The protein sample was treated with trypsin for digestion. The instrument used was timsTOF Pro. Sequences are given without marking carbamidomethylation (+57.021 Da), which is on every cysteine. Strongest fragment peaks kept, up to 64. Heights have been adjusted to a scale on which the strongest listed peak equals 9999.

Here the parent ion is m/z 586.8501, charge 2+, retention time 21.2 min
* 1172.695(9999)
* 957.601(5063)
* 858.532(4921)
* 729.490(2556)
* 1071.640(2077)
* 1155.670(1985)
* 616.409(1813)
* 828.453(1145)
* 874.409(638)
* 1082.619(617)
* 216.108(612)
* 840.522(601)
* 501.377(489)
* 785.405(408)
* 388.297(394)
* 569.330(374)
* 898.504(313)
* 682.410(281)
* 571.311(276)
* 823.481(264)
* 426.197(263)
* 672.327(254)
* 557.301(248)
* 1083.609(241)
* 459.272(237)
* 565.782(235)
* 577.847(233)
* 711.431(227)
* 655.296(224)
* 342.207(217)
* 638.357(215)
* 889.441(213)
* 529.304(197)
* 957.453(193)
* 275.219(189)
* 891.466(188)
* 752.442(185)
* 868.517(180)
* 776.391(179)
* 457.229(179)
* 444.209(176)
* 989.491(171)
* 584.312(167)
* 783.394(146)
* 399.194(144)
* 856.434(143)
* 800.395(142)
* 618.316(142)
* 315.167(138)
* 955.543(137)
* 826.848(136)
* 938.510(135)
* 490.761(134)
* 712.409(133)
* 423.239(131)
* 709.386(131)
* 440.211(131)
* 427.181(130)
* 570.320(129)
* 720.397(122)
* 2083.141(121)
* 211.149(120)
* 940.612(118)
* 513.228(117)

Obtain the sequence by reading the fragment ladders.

Given a precursor m/z of 586.8501 and a charge of 2+, the neutral mass equals 1171.686 Da.

y ladder (C-terminus first), start = water + proton (19.018):
y? 388.297: +369.279 = an unread stretch
y? 501.377: +113.080 = L/I
y? 616.409: +115.032 = tentatively D
y? 729.490: +113.081 = L/I
y? 858.532: +129.042 = E
y? 957.601: +99.069 = V
y? 1071.640: +114.039 = N
Final y -> MH+: 101.05 = T

Beginning at a proton (1.007), read the b ions from the N-terminus:
b? 315.167: +314.160 = a gap (could be K + W, in either order)
b? 444.209: +129.042 = E
b? 557.301: +113.092 = L/I
b? 672.327: +115.026 = tentatively D
b? 785.405: +113.078 = L/I
b? 898.504: +113.099 = L/I
Remainder from the last b ion to MH+ minus water: 256.18 = tentatively K + K

Sequence with mass gaps: TNVEL(115.026 Da)LL(256.18 Da). Mass does not tell L from I, so L stands for either.

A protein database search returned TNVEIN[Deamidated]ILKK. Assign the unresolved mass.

The gap of 115.026 is N[Deamidated], calculated 115.027.
The gap of 256.18 is KK, calculated 256.190.
Peptide mass: 1171.681 Da (calculated).

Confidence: 99%
Fragment matches: 315.167: b3+, 388.297: y3+, 426.197: b4-H2O+, 427.181: b4-NH3+, 444.209: b4+, 457.229: int. VEIN[Deamidated], 501.377: y4+, 557.301: b5+, 577.847: p-H2O++, 616.409: y5+, 655.296: b6-NH3+, 672.327: b6+, 729.490: y6+, 785.405: b7+, 840.522: y7-H2O+, 858.532: y7+, 898.504: b8+, 957.601: y8+, 1071.640: y9+, 1172.695: p+